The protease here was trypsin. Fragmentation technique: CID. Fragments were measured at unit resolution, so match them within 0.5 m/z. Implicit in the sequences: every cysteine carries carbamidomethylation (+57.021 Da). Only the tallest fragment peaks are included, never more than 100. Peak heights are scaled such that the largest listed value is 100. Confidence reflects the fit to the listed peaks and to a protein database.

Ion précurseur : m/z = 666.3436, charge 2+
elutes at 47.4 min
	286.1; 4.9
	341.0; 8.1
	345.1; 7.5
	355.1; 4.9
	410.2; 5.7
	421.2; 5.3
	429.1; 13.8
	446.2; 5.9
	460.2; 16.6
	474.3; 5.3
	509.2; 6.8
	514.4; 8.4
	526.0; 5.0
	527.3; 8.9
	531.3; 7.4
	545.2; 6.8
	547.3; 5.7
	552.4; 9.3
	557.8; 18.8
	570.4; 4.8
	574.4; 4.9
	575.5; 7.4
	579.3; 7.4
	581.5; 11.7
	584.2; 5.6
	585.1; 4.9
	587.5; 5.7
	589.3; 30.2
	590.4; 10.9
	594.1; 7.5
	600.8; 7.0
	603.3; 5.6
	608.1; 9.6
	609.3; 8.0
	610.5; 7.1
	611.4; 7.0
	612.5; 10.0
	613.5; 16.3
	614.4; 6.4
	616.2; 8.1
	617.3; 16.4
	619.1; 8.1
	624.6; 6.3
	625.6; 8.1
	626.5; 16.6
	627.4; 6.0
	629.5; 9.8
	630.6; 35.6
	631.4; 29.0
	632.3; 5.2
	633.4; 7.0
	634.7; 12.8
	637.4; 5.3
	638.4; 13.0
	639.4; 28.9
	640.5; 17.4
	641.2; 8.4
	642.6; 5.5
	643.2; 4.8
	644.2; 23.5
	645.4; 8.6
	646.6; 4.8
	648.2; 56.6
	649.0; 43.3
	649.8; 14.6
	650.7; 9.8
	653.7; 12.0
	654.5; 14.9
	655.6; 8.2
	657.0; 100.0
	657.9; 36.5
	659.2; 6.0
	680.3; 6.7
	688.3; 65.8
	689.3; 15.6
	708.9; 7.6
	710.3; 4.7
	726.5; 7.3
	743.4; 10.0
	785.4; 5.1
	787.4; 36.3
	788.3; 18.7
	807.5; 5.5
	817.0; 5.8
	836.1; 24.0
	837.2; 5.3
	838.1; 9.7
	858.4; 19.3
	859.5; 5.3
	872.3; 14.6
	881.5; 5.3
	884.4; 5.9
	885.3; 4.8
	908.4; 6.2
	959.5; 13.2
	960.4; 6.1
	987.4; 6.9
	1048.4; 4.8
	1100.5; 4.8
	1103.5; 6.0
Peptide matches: {"LDGSTAVVEDIGR": "firm, 99%"}
Monoisotopic mass: 1330.6729 Da
Bond coverage: 10 of 12
Precursor neutral mass: 1330.673 Da
Stretches of unproven order: L1-D2, G12-R13
Matched peaks: 657.0 p-H2O++, 688.3 y(6), 787.4 y(7), 589.3 y(5), 644.2 b(7), 858.4 y(8), 788.3 y(7) isotope, 460.2 y(4), 689.3 y(6) isotope, 872.3 b(9), 959.5 y(9), 590.4 y(5) isotope, 743.4 b(8), 552.4 y(11)++, 527.3 b(6)-H2O, 987.4 b(10), 545.2 b(6), 960.4 y(9) isotope, 1103.5 y(11), 446.2 a(5), 859.5 y(8) isotope, 474.3 b(5), 286.1 b(3), 355.1 b(4)-H2O, 1100.5 b(11)